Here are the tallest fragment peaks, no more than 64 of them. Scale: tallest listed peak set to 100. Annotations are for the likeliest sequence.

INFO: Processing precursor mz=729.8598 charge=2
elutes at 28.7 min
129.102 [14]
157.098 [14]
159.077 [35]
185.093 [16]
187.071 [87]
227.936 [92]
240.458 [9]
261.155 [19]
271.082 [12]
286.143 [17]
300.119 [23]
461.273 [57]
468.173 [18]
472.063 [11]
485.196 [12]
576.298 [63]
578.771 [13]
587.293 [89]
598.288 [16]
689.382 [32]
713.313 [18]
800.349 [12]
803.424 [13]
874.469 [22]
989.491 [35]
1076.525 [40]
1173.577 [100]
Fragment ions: y1-H2O = 129.102, int(PS-CO) = 157.098, a2 = 159.077, int(PS) = 185.093, b2 = 187.071, y2 = 261.155, b3 = 286.143, int(PSD) = 300.119, y4 = 461.273, y5 = 576.298, y11-NH3++ = 578.771, y11++ = 587.293, int(PSDANL) = 598.288, y6 = 689.382, y7 = 803.424, y8 = 874.469, y9 = 989.491, y10 = 1076.525, y11 = 1173.577
Proposed peptide: DAVPSDANLN(+0.98)SINK (confidence 98%)
Elemental formula: C60H99N17O25; Calculated mass: 1457.6998 Da; Precursor mass error: +3.6 ppm; Backbone bonds with an ion: 10 of 13; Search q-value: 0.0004

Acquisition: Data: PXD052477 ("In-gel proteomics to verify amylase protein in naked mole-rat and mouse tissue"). The study covers Mus musculus and Heterocephalus glaber. Sample conditions: extract: in-gel tryptic digest. The peptides result from digestion with trypsin. Fragmentation was carried out by HCD, with Orbitrap Exploris 480 as the instrument.